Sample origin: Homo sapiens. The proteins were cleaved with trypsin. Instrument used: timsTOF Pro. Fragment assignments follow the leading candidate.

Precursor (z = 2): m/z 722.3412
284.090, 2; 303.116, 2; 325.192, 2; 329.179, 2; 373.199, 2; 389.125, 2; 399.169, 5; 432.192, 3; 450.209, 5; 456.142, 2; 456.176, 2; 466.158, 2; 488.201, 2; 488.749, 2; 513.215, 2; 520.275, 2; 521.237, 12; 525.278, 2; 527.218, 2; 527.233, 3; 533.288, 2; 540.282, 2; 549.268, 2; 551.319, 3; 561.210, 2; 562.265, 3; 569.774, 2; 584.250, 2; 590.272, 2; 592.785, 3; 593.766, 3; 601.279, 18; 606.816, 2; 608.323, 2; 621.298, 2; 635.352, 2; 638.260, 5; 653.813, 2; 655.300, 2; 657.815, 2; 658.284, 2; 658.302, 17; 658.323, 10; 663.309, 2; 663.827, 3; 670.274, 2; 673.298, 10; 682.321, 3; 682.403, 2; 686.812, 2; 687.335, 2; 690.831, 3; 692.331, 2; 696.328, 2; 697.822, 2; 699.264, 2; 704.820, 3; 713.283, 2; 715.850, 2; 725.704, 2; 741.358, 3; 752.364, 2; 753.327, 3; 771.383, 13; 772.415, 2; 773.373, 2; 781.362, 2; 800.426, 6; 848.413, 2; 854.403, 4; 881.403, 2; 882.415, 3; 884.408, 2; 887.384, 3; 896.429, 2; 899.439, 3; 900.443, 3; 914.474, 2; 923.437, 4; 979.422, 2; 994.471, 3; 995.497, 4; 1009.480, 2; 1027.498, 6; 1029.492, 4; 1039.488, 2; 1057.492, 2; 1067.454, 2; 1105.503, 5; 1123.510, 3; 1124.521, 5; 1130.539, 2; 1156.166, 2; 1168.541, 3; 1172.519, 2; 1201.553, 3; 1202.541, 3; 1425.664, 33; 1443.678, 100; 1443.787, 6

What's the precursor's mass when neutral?
Using (m/z − 1.00728) × 2, the mass is 1442.668 Da.

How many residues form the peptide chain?
11 amino acid residues.

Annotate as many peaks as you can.
1443.678 is parent | 601.279 is y9²⁺ | 658.302 is y5 | 771.383 is y6 | 521.237 is y4 | 673.298 is b5 | 1027.498 is y8 | 399.169 is b3-H2O | 450.209 is y3 | 1105.503 is b9-H2O | 923.437 is b7 | 1123.510 is b9 | 1201.553 is y9 | 994.471 is b8 | 900.443 is y7 isotope | 432.192 is y3-H2O | 527.233 is b4-H2O | 562.265 is b9²⁺ | 899.439 is y7 | 882.415 is y7-NH3 | 1009.480 is y8-H2O | 657.815 is y10²⁺ | 655.300 is b5-H2O

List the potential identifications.
ELC[Propionamide]QQIHAEC[Propionamide]K
ID confidence: confident

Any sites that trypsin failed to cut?
None.

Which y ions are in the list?
y3, y4, y5, y6, y7, y8, y9 and y10.

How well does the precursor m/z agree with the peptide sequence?
Theoretical m/z = 722.3396, thus error = +2.2 ppm.

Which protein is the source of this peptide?
ATP-dependent RNA helicase DDX42 (DDX42, Q86XP3), residues 337 to 347.